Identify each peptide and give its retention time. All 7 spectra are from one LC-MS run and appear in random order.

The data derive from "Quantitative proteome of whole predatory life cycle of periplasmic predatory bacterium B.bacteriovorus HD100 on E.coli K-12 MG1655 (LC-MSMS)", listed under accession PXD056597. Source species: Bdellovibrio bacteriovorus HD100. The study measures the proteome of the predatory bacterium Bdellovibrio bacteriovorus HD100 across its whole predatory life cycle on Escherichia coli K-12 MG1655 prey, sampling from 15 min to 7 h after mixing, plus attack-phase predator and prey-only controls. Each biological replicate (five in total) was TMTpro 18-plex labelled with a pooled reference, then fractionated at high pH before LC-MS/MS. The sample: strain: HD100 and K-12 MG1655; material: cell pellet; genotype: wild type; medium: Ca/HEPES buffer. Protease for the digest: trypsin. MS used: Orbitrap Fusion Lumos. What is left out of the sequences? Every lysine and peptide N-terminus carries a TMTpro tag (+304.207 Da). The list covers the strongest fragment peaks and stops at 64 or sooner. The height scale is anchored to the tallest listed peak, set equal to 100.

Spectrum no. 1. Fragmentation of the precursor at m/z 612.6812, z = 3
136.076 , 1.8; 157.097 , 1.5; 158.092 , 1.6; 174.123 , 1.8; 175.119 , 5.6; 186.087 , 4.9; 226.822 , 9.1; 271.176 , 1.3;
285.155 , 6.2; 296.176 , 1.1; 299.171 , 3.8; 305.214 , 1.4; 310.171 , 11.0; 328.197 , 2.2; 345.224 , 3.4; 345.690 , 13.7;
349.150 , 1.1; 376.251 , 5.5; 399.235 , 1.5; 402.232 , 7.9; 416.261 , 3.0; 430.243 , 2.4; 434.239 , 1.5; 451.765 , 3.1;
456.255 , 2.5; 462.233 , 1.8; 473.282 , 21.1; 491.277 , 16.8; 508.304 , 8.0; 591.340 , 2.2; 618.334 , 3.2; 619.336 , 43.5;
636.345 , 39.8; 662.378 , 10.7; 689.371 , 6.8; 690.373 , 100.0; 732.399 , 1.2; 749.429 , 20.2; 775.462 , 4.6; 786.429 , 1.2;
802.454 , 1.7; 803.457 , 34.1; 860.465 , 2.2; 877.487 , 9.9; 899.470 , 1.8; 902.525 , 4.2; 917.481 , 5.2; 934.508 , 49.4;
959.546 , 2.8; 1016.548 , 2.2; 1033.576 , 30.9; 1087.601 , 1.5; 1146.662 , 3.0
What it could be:
#1 ADQAIVGQLYGAGIR [99%]
What each peak is: 690.37 = b4, 934.51 = y9, 619.34 = b3, 636.35 = y6, 803.46 = b5, 1033.58 = y10, 473.28 = y5, 749.43 = y7, 491.28 = b2, 662.38 = a4, 877.49 = y8, 285.16 = internal VGQ, 175.12 = y1, 376.25 = b1, 917.48 = y9-NH3, 186.09 = internal GQ, 775.46 = a5, 902.53 = b6, 299.17 = internal GQL, 345.22 = y3, 1146.66 = y11, 416.26 = y4, 959.55 = b7, 456.26 = y5-NH3, 328.20 = y3-NH3, 860.47 = y8-NH3, 1016.55 = y10-NH3, 591.34 = a3, 136.08 = imm(Y), 462.23 = internal GQLY, 158.09 = y1-NH3, 1087.60 = b8, 157.10 = internal VG, 399.24 = y4-NH3, 305.21 = cleaved tag, 271.18 = y2-NH3, 786.43 = b5-NH3, 732.40 = y7-NH3, 349.15 = internal YGAG
RT: 73.4 min

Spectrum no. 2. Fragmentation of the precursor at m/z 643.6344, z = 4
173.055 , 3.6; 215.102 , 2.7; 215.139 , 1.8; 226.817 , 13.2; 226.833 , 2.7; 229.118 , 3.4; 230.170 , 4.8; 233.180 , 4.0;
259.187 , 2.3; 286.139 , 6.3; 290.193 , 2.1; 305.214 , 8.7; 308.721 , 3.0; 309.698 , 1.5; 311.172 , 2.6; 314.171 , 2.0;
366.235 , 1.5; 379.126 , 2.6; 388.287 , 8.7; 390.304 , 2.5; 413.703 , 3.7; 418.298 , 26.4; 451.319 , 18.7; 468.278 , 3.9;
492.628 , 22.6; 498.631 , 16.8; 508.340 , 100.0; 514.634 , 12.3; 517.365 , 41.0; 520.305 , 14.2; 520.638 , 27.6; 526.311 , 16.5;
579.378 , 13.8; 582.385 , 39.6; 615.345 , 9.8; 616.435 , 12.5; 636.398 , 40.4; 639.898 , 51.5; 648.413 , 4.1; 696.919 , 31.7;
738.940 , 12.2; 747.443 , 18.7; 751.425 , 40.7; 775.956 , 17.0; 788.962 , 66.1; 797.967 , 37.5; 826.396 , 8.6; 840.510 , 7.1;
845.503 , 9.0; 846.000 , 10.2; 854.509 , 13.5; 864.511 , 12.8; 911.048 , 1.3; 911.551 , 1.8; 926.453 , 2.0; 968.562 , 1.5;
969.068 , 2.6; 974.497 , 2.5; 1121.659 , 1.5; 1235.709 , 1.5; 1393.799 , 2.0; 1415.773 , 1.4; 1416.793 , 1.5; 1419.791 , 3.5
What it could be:
#1 IVVDKDNTTIIDGAGK [99%]
What each peak is: 508.34 = y2, 788.96 = b9-H2O²⁺, 639.90 = b6²⁺, 517.37 = b2, 751.43 = y5, 636.40 = y4, 582.39 = b5²⁺, 797.97 = b9²⁺, 696.92 = b7²⁺, 418.30 = b1, 451.32 = y1, 747.44 = b8²⁺, 579.38 = y3, 854.51 = b10²⁺, 864.51 = y6, 616.44 = b3, 846.00 = b10-NH3²⁺, 845.50 = b10-H2O²⁺, 305.21 = cleaved tag, 286.14 = internal IDG, 173.06 = internal DG, 229.12 = internal ID, 215.10 = internal VD, 969.07 = b12²⁺ iso1, 390.30 = a1, 290.19 = y3²⁺, 314.17 = internal VVD, 215.14 = internal TI, 911.55 = b11²⁺ iso1, 968.56 = b12²⁺, 911.05 = b11²⁺
RT: 67.2 min

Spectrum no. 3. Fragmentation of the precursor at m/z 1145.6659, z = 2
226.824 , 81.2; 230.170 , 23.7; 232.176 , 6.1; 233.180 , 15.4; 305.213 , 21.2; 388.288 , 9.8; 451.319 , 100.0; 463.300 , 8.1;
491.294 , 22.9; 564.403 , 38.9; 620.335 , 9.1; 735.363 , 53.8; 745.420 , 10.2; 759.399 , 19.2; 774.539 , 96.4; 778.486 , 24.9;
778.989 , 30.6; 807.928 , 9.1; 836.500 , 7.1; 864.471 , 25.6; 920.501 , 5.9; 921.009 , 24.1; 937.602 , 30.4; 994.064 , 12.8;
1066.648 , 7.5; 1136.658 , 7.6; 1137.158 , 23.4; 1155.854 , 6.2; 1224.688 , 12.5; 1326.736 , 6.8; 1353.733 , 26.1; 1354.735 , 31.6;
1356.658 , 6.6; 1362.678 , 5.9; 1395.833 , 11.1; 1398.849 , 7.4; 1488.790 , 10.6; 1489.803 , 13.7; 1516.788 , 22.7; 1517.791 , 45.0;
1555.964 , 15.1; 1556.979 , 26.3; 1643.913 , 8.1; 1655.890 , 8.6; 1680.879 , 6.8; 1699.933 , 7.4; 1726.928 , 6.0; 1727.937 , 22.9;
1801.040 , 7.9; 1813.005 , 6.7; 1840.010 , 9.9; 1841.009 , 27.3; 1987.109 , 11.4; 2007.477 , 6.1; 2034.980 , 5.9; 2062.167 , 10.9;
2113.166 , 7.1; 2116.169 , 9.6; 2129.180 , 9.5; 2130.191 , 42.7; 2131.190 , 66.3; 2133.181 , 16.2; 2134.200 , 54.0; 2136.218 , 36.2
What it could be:
#1 WEDGKEYPLIK [99%]
What each peak is: 451.32 = y1, 774.54 = y4, 735.36 = b3, 564.40 = y2, 1354.74 = b6 iso1, 778.99 = y8²⁺ iso1, 937.60 = y5, 1556.98 = y8 iso1, 1353.73 = b6, 778.49 = y8²⁺, 1137.16 = prec-NH3²⁺, 491.29 = b1, 1516.79 = b7, 305.21 = cleaved tag, 1555.96 = y8, 1489.80 = a7 iso1, 1224.69 = b5, 1488.79 = a7, 1840.01 = b10, 620.34 = b2, 463.30 = a1, 1136.66 = prec-H2O²⁺, 1066.65 = y6, 1726.93 = b9, 920.50 = b10²⁺
RT: 72.1 min

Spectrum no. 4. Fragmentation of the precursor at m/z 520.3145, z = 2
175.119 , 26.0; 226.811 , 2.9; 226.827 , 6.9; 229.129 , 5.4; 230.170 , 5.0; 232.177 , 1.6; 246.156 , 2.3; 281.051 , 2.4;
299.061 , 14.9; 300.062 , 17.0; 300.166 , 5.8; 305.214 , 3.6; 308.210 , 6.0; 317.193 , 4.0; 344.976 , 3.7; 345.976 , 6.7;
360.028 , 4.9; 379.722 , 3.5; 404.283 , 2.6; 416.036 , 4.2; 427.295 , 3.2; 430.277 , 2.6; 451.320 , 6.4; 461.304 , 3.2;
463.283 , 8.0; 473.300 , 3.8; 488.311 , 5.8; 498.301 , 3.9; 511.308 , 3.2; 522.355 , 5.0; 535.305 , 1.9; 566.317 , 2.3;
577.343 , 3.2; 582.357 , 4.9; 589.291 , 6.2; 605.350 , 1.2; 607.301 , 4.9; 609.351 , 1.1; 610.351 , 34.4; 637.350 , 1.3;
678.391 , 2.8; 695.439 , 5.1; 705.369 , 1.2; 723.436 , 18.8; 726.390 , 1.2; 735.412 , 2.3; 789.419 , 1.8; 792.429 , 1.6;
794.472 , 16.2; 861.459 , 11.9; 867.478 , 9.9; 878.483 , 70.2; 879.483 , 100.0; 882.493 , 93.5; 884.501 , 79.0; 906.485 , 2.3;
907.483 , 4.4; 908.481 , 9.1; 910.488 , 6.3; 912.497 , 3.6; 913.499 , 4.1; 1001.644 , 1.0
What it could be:
#1 GTFIAAR [95%]
What each peak is: 610.35 = b3, 175.12 = y1, 723.44 = b4, 794.47 = b5, 463.28 = b2, 300.17 = y3-NH3, 229.13 = y2-NH3, 695.44 = a4, 582.36 = a3, 317.19 = y3, 305.21 = cleaved tag, 577.34 = y5, 511.31 = prec-H2O²⁺, 678.39 = y6, 430.28 = y4, 246.16 = y2
RT: 48.6 min

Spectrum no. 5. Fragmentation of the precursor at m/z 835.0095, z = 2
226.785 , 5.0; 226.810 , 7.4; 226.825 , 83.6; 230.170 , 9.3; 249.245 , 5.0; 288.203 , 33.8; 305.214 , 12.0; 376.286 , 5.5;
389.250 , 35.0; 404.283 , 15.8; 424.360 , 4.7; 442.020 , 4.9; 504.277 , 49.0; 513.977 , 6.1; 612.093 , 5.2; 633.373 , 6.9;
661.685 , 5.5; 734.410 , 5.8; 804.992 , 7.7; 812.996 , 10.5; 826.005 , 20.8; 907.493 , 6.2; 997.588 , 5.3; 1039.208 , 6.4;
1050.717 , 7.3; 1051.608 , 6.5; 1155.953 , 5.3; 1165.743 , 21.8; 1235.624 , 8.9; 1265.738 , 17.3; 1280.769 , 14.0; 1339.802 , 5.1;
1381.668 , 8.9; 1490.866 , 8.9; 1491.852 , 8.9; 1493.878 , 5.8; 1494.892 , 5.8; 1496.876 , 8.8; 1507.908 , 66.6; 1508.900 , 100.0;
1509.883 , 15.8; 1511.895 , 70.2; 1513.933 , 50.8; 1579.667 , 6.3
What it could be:
#1 VTIKDDTIR [99%]
What each peak is: 504.28 = y4, 389.25 = y3, 288.20 = y2, 1165.74 = b5, 826.01 = prec-H2O²⁺, 1265.74 = y8, 404.28 = b1, 1280.77 = b6, 305.21 = cleaved tag, 1050.72 = b4, 633.37 = y8²⁺, 1051.61 = y6, 1494.89 = b8, 376.29 = a1
RT: 53.3 min

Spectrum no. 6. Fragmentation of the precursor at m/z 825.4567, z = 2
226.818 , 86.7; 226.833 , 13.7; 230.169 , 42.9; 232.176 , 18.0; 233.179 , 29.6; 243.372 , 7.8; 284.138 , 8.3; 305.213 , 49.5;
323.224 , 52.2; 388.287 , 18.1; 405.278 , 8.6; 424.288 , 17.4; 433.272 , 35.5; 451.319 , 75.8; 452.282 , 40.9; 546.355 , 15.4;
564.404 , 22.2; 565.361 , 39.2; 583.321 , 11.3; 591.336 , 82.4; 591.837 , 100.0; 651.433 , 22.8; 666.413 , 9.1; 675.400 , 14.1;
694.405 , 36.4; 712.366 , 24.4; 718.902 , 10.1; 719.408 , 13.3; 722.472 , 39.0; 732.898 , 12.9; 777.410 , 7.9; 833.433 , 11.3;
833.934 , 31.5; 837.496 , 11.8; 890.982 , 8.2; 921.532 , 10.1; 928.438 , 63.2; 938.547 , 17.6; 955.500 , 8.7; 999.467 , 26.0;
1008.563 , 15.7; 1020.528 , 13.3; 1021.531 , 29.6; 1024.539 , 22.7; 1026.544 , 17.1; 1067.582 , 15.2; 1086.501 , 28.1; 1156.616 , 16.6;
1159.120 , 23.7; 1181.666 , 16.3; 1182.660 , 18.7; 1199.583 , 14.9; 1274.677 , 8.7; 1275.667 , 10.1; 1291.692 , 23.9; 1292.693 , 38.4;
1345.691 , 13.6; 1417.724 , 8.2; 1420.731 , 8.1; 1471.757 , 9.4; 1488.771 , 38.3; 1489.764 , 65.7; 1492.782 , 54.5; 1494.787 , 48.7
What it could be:
#1 FMETDASLK [99%]
What each peak is: 451.32 = y1, 928.44 = b5, 305.21 = cleaved tag, 452.28 = b1, 722.47 = y4, 1086.50 = b7, 999.47 = b6, 712.37 = b3, 651.43 = y3, 564.40 = y2, 938.55 = y6, 424.29 = a1, 1067.58 = y7, 1199.58 = b8, 837.50 = y5, 583.32 = b2, 921.53 = y6-NH3
RT: 68.2 min

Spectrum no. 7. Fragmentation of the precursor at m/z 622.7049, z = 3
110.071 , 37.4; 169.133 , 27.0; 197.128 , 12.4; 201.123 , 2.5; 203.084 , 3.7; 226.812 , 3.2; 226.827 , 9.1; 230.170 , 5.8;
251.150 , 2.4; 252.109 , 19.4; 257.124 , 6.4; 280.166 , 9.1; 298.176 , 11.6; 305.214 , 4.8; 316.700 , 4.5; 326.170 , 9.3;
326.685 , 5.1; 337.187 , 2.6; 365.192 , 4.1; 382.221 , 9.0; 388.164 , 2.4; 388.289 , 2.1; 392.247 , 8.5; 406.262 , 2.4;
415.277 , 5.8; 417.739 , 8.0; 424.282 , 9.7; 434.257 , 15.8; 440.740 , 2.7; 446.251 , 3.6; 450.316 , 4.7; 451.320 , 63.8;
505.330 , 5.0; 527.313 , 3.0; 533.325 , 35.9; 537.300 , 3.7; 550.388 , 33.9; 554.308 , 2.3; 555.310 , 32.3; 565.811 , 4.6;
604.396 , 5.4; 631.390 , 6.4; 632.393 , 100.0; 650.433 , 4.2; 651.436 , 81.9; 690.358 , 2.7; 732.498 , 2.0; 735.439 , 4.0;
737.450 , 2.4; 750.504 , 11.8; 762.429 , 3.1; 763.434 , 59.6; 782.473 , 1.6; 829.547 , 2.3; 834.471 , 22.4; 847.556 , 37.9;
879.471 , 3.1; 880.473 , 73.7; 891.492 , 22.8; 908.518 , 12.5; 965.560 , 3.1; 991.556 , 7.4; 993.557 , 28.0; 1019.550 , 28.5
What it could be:
#1 EVVMAGQPVTVK [99%]
What each peak is: 632.39 = b3, 651.44 = y3, 451.32 = y1, 763.43 = b4, 847.56 = y5, 533.33 = b2, 550.39 = y2, 1019.55 = b7, 169.13 = internal PV-CO, 891.49 = b6, 834.47 = b5, 434.26 = b1, 197.13 = internal PV, 750.50 = y4, 298.18 = internal PVT, 424.28 = y5²⁺, 280.17 = internal PVT-H2O, 991.56 = a7, 257.12 = internal AGQ, 415.28 = y5-H2O²⁺, 604.40 = a3, 505.33 = a2, 305.21 = cleaved tag, 735.44 = a4, 203.08 = internal MA, 201.12 = internal VT, 406.26 = a1, 388.16 = internal MAGQ, 829.55 = y5-H2O, 732.50 = y4-H2O
RT: 63.6 min